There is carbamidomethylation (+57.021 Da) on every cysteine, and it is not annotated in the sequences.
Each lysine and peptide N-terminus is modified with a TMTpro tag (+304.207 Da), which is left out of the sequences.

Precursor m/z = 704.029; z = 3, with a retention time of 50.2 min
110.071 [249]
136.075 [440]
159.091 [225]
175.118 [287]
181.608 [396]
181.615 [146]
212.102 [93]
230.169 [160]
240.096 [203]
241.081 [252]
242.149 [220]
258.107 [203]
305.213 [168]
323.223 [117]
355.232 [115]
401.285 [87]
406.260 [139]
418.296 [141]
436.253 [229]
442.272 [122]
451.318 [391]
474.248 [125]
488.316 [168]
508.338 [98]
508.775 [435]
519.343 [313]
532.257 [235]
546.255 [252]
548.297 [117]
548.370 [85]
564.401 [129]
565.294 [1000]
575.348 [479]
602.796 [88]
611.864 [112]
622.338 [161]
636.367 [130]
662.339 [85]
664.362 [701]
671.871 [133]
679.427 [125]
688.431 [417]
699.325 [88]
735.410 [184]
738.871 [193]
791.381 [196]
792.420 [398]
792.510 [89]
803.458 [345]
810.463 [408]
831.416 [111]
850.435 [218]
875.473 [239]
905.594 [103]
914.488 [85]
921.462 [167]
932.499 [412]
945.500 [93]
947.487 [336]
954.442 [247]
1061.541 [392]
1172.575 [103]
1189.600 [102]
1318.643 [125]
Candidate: MEVQEQEEDISSLIR (0.90)
Modified residues: only the fixed ones | Calculated monoisotopic mass: 2109.0584 Da | Source protein: DNA-dependent protein kinase catalytic subunit (PRKDC, P78527) | Precursor neutral mass: 2109.065 Da
Peak assignments: y1 (175.118) | y3 (401.285) | y4 (488.316) | y5 (575.348) | y6 (688.431) | y7 (803.458) | y8 (932.499) | y9 (1061.541) | y10 (1189.600) | y11 (1318.643) | b1 (436.253) | b2 (565.294) | b3 (664.362) | b4 (792.420) | b5 (921.462) | y8-H2O (914.488) | y10-NH3 (1172.575) | a3 (636.367) | cleaved tag (305.213)

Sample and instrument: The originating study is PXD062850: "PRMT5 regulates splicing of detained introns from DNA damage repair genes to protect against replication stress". The analysed material came from Homo sapiens. The sample: material: Merkel cell carcinoma cells. Protein cleavage by trypsin. Instrument: Orbitrap Eclipse; fragmentation: HCD.